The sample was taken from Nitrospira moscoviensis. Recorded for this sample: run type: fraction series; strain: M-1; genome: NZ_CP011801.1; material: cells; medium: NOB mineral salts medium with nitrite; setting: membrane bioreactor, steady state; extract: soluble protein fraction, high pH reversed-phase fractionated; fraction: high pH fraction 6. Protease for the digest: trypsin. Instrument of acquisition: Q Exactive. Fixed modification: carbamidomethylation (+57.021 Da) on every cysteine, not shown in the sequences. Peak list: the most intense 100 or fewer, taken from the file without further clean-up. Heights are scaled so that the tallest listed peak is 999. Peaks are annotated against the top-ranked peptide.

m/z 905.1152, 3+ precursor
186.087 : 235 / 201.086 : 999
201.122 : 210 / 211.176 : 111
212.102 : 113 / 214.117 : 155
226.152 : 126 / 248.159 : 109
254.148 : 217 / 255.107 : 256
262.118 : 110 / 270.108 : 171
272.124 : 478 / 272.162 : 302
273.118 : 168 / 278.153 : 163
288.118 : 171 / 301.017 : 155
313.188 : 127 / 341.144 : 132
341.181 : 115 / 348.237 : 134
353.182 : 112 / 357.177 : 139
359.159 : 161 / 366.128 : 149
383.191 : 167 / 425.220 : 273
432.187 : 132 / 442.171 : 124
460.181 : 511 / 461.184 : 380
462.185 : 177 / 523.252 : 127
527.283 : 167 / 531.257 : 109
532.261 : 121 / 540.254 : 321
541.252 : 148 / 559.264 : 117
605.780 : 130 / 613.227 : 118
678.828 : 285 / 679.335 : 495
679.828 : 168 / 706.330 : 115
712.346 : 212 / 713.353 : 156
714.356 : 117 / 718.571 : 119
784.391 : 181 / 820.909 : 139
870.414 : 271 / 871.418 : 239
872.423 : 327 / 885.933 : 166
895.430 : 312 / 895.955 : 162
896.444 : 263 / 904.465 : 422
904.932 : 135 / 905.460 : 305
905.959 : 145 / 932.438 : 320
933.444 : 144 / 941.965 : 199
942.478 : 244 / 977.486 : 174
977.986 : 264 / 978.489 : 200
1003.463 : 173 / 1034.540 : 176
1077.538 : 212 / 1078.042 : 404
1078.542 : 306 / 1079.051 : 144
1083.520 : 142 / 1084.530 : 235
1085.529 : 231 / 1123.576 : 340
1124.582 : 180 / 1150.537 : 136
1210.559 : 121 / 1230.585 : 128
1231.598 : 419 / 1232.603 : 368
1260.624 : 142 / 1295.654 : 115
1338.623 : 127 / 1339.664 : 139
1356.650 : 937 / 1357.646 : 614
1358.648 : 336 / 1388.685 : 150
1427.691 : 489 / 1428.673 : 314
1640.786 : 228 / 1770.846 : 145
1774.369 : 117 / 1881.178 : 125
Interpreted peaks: 278.153 y2 +MK, 425.220 y3 +F, 540.254 y4 +D, 1356.650 y11, 678.828 y11(2+), 1427.691 y12 +A, 1640.786 y14 +NV, 820.909 y14(2+), 941.965 y16(2+) +LE, 977.486 y17(2+) +A, 1077.538 y19(2+) +SL, 201.086 b2 +AE, 272.124 b3 +A, 359.159 b4 +S, 559.264 b6 +SI, 262.118 y4-NH3(2+), 1338.623 y11-H2O, 341.144 b4-H2O, 1339.664 b14-NH3, 1078.042 b21-H2O(2+), 254.148 internal-SLA-H2O, 270.108 internal-EAS-H2O, 272.162 internal-SLA, 288.118 internal-EAS, 357.177 internal-LEN, 679.335 y11(2+) isotope, 977.986 y17(2+) isotope, 978.489 y17(2+) 2nd isotope, 1078.542 b21-H2O(2+) isotope, 1079.051 b21-H2O(2+) 2nd isotope, 1357.646 y11 isotope, 1358.648 y11 2nd isotope
Call: AEASSISLALENVAPPRPMTHDFMK selected as M+1
Probability correct: 45%
Close rivals: AEASSISLALEN(deam)VAPPRPMTHDFMK, 15%
Either deamidation, or the instrument picked a heavier isotope.
Precursor neutral mass: 2712.324 Da (M+1 peak)